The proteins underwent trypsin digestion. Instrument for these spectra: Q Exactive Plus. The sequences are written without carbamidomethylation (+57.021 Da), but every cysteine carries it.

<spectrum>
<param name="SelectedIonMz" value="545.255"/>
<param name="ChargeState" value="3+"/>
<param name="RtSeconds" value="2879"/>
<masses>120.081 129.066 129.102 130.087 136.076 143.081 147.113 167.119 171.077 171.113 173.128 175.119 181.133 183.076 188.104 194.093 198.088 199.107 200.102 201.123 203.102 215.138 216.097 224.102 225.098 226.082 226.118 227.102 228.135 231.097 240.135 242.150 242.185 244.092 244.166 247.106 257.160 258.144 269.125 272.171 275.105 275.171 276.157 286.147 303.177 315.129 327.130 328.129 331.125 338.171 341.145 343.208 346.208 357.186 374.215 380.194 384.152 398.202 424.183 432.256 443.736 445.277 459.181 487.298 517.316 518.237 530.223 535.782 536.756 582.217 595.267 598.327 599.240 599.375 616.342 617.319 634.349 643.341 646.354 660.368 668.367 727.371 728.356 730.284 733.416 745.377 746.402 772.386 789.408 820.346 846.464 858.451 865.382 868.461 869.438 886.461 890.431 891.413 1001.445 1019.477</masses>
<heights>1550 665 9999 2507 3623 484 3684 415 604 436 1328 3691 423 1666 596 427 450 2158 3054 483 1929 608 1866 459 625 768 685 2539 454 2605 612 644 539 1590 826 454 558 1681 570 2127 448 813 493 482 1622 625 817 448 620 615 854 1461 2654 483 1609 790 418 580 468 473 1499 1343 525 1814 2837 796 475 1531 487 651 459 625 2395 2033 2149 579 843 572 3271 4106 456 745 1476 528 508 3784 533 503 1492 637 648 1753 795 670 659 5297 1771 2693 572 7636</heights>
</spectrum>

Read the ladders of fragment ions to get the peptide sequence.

Precursor at m/z 545.255 and 3+, hence neutral mass 1632.743 Da.

With water plus a proton (19.018) as the starting point, the y ladder from the C-terminus reads:
y1 147.113: +128.095 = K
y2 275.171: +128.058 = Q
y3 346.208: +71.037 = A
y4 445.277: +99.069 = V
y6 660.368: +215.091 = possibly N + T, or Q + S
y7 789.408: +129.040 = E
y8 886.461: +97.053 = P
Final y -> MH+: 747.29 = a stretch of undetermined residues

The b series goes from the N-terminus, and its starting value is a proton (1.007):
b2 216.097: +215.090 = possibly N + T, or Q + S
b3 331.125: +115.028 = D
b4 459.181: +128.056 = Q
b5 530.223: +71.042 = A

b 530.223 plus y 886.461 differs from the neutral mass plus two protons by 218.07 = possibly A + M(+15.99), or M + S

These singly charged ions give only part of the sequence: [gap 215.090]DQA[gap 218.07]PE[gap 215.091]VAQK.

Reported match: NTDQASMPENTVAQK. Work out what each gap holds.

215.090 = NT (calculated 215.091)
218.07 = SM (calculated 218.073)
215.091 = NT (calculated 215.091)
Whole peptide: calculated 1632.741 Da, measured 1632.743.

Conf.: confident
What each peak is: [(147.113, "y1"), (275.171, "y2"), (346.208, "y3"), (445.277, "y4"), (660.368, "y6"), (789.408, "y7"), (886.461, "y8"), (443.736, "y8 2+"), (216.097, "b2"), (331.125, "b3"), (459.181, "b4"), (530.223, "b5"), (129.102, "y1-H2O"), (130.087, "y1-NH3"), (257.160, "y2-H2O"), (258.144, "y2-NH3"), (643.341, "y6-NH3"), (772.386, "y7-NH3"), (868.461, "y8-H2O"), (869.438, "y8-NH3"), (198.088, "b2-H2O"), (599.240, "b6-H2O"), (730.284, "b7-H2O"), (188.104, "a2"), (315.129, "DQA internal"), (341.145, "PEN internal")]